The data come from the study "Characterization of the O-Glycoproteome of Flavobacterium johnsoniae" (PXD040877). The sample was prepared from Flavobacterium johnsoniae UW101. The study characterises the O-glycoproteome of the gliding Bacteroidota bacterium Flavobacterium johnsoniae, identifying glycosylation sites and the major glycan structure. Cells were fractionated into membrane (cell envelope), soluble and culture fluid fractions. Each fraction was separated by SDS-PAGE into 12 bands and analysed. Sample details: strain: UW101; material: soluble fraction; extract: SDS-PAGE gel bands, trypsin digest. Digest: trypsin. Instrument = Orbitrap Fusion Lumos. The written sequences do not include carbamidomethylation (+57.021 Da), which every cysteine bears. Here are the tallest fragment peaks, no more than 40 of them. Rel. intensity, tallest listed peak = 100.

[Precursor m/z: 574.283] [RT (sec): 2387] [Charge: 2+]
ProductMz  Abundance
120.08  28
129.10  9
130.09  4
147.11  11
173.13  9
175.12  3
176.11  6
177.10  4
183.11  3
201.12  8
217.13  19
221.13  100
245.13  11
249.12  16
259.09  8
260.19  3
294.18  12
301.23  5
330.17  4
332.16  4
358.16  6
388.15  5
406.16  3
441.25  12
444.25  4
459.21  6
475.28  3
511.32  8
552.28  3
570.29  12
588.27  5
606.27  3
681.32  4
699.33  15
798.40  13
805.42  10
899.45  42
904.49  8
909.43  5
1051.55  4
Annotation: 147.11 -> y1 +K, 294.18 -> y2 +F, 441.25 -> y3 +F, 570.29 -> y4 +E, 699.33 -> y5 +E, 798.40 -> y6 +V, 899.45 -> y7 +T, 249.12 -> b2 +TF, 129.10 -> y1-H2O, 130.09 -> y1-NH3, 552.28 -> y4-H2O, 681.32 -> y5-H2O, 332.16 -> b3-H2O, 221.13 -> a2, 173.13 -> internal-TV-CO, 183.11 -> internal-TV-H2O, 201.12 -> internal-TV, 259.09 -> internal-EE, 330.17 -> internal-TVE, 358.16 -> internal-VEE, 388.15 -> internal-EEF-H2O, 406.16 -> internal-EEF, 459.21 -> internal-TVEE, 120.08 -> imm(F)
Suggested sequence: TFTVEEFFK, probability 0.99
PTMs: none
Chemical formula: C56H78N10O16
Theoretical neutral mass: 1146.5597 Da
Matched intensity: 77%
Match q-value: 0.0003
Measured neutral mass: 1146.551 Da